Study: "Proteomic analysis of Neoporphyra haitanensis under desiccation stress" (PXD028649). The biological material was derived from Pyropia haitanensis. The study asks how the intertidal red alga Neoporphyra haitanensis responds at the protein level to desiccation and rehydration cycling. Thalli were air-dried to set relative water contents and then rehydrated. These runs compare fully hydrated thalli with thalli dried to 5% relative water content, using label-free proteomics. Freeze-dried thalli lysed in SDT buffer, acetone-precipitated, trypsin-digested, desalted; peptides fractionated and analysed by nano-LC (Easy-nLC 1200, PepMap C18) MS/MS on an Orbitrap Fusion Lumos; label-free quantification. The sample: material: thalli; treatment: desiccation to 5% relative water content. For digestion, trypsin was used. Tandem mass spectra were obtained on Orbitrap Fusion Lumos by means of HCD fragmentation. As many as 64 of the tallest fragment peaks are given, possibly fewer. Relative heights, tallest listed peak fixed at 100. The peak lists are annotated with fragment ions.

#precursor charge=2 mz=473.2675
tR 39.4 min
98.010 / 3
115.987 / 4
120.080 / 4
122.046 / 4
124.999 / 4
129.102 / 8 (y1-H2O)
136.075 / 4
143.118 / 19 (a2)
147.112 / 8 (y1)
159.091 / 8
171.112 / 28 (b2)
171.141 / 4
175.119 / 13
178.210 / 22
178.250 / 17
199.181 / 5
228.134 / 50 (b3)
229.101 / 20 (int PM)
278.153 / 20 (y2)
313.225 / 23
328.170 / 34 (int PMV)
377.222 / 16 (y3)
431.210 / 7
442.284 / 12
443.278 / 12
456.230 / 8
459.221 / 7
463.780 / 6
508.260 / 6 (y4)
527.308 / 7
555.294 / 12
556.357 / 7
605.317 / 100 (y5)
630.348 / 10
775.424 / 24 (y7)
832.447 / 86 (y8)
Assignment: LGGLPMVMK
Confidence: 99%
Mods: none | Chemical formula: C42H76N10O10S2 | Theoretical neutral mass: 944.5187 Da | Share of listed intensity explained: 68% | Protein: Uncharacterized protein (I4F81_008859, A0ACC3C881) | Residues: 397-405 | Order not fixed by the main ion series: none